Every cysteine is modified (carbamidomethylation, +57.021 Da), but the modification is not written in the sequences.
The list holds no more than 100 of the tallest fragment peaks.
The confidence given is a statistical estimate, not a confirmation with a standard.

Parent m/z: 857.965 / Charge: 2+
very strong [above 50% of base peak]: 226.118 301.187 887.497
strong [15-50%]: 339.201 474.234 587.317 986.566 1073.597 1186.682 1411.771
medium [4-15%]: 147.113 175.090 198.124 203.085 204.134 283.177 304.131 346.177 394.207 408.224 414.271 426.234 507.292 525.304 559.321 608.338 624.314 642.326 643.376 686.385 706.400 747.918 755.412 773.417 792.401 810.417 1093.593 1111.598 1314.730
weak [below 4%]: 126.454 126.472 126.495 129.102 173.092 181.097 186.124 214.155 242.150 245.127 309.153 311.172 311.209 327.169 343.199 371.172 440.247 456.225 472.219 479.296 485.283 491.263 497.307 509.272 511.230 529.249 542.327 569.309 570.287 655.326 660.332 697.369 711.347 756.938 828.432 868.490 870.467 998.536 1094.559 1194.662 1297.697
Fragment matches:
| m/z | ion |
|---|---|
| 147.11 | y1+ |
| 204.13 | y2+ |
| 301.19 | y3+ |
| 414.27 | y4+ |
| 542.33 | y5+ |
| 643.38 | y6+ |
| 887.50 | y8+ |
| 986.57 | y9+ |
| 1073.60 | y10+ |
| 1186.68 | y11+ |
| 1314.73 | y12+ |
| 706.40 | y13++ |
| 203.09 | b2+ |
| 304.13 | b3+ |
| 529.25 | b5+ |
| 642.33 | b6+ |
| 828.43 | b8+ |
| 129.10 | y1-H2O+ |
| 186.12 | y2-H2O+ |
| 283.18 | y3-H2O+ |
| 525.30 | y5-NH3+ |
| 773.42 | y7-NH3+ |
| 870.47 | y8-NH3+ |
| 747.92 | y14-H2O++ |
| 511.23 | b5-H2O+ |
| 624.31 | b6-H2O+ |
| 711.35 | b7-H2O+ |
| 810.42 | b8-H2O+ |
| 175.09 | a2+ |
| 173.09 | internal AT |
| 198.12 | internal PQ-CO |
| 214.16 | internal QL-CO |
| 226.12 | internal PQ |
| 242.15 | internal QL |
| 245.13 | internal PF |
| 309.15 | internal TPQ-H2O |
| 327.17 | internal TPQ |
| 339.20 | internal PQL |
| 343.20 | internal TQI |
| 346.18 | internal PFT |
| 426.23 | internal PQLS |
| 440.25 | internal TPQL |
| 474.23 | internal PFTQ |
| 587.32 | internal PFTQI |
Matches:
  MATPQLSVPFTQIPGK: near certain
Mods: none
Theoretical neutral mass: 1713.9124 Da
Intensity explained: 80%
Bonds covered: 13 of 15
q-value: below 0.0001
Protein's organism: Sordaria macrospora
Precursor neutral mass: 1713.915 Da

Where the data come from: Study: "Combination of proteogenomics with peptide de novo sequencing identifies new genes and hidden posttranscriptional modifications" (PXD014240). Species: Sordaria macrospora. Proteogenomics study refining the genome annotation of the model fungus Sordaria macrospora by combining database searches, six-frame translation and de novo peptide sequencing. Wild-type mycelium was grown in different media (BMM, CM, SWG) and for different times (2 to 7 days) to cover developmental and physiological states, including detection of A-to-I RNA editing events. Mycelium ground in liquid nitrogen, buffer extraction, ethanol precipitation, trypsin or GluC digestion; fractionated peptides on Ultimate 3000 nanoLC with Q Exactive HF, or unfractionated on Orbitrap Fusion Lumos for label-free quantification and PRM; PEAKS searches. Sample conditions: strain: R19027 (wild type); genotype: wild type; genome: PRJNA391581; material: mycelium; time: 7 days; medium: BMM liquid medium; method: trypsin digestion, pH 8. Protease for the digest: trypsin.